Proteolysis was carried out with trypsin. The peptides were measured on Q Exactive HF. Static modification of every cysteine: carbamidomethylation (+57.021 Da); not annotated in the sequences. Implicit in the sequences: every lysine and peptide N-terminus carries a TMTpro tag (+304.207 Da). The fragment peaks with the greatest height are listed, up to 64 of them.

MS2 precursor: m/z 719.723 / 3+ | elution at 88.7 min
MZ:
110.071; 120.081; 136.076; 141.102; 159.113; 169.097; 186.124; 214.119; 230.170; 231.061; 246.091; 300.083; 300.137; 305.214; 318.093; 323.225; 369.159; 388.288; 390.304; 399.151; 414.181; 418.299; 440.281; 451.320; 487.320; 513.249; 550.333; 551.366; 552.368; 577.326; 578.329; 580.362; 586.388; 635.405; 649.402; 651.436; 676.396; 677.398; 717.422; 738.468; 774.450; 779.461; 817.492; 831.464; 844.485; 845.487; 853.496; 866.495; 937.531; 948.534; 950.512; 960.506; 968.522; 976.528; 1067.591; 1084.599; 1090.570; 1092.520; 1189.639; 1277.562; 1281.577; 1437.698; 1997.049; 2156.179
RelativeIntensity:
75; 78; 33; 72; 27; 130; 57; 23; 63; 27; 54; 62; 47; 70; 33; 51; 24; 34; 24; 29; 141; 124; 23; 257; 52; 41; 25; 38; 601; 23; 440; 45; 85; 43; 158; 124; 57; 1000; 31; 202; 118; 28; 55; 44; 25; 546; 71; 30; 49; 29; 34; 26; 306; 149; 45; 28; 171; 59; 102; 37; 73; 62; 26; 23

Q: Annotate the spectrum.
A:
451.320 → y1
552.368 → y2
651.436 → y3
738.468 → y4
853.496 → y5
968.522 → y6
1067.591 → y7
418.299 → b1
578.329 → b2
677.398 → b3
774.450 → b4
845.487 → b5
976.528 → b6
1090.570 → b7
1189.639 → b8
950.512 → y6-H2O
390.304 → a1
550.333 → a2
649.402 → a3
817.492 → a5
948.534 → a6
141.102 → PA-CO internal
169.097 → PA internal
186.124 → NV-CO internal
214.119 → NV internal
231.061 → N(deam)D internal
246.091 → MN internal
300.083 → N(deam)DS-H2O internal
300.137 → PAM internal
318.093 → N(deam)DS internal
414.181 → PAMN internal
513.249 → PAMNV internal
305.214 → intact tag

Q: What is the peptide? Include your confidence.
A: LCVPAMNVN(deam)DSVTK
ID confidence: confident

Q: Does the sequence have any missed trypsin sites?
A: No missed cleavages.

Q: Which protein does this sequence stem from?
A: S-adenosylhomocysteine hydrolase-like protein 1 (Ahcyl1, B5DFN2), residues 224 to 237; the same sequence is also encoded elsewhere (other genes: 1).